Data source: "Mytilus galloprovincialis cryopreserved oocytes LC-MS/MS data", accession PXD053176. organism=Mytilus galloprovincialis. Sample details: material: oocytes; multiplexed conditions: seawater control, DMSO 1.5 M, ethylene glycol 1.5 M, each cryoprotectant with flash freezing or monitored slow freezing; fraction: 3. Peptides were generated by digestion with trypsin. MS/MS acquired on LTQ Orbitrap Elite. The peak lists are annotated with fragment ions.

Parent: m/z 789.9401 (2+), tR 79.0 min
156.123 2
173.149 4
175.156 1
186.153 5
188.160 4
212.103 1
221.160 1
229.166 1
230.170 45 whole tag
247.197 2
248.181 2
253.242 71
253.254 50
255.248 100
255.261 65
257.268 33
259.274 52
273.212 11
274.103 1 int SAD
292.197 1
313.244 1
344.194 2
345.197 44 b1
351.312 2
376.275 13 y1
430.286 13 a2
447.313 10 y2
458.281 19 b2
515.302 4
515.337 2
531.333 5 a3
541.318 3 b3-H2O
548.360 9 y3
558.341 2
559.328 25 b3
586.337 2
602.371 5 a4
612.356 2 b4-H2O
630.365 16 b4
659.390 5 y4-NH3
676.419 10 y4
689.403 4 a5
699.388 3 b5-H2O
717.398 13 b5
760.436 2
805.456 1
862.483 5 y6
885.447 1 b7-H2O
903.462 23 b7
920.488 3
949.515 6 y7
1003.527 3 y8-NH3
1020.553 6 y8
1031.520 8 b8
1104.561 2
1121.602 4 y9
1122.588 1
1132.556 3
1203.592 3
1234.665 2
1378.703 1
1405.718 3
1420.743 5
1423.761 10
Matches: {"(+229.16)-DLTASADQTAK(+229.16)": 0.99}
Modified residues: a TMT 6/10/11-plex tag on the N-terminus and a TMT 6/10/11-plex tag on K11
Calculated monoisotopic mass: 1577.8666 Da
Bonds covered: 9 of 10
Neutral mass: 1577.866 Da
Stretches of unproven order: A6-D7